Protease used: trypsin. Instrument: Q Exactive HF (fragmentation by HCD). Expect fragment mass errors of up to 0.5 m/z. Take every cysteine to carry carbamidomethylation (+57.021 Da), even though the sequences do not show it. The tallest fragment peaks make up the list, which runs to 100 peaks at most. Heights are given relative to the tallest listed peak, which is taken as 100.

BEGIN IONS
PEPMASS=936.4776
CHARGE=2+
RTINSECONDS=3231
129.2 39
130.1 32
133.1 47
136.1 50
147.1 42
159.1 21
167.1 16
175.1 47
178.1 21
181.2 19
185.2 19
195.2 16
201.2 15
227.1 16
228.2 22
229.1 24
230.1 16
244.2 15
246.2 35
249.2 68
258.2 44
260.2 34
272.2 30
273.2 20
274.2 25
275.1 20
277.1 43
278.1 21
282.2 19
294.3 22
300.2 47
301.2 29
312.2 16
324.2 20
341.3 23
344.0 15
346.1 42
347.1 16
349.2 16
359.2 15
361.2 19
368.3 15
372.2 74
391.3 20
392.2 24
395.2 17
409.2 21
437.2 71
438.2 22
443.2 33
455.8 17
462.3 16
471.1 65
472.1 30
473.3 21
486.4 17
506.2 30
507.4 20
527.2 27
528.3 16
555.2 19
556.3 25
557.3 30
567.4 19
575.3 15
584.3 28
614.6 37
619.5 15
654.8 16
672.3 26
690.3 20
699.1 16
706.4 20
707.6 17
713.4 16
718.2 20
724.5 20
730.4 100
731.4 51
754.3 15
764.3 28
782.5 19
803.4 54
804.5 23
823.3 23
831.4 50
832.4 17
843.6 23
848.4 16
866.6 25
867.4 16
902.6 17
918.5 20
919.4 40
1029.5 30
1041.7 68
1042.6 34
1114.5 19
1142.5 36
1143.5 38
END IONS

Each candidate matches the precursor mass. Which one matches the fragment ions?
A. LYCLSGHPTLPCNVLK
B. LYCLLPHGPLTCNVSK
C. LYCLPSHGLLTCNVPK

The answer is A. b and y ions with a match: 13 for A, 7 for B and 7 for C.

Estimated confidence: firm
Peak identities:
| m/z | ion |
|---|---|
| 129.2 | y1-H2O |
| 136.1 | immonium Y |
| 147.1 | y1 |
| 249.2 | a2 |
| 260.2 | y2 |
| 277.1 | b2 |
| 341.3 | y3-H2O |
| 359.2 | y3 |
| 409.2 | a3 |
| 437.2 | b3 |
| 438.2 | b3 iso1 |
| 473.3 | y4 |
| 730.4 | y6 |
| 731.4 | y6 iso1 |
| 803.4 | a7 |
| 831.4 | b7 |
| 832.4 | b7 iso1 |
| 1029.5 | b9 |
| 1041.7 | y9 |
| 1042.6 | y9 iso1 |
| 1142.5 | b10 |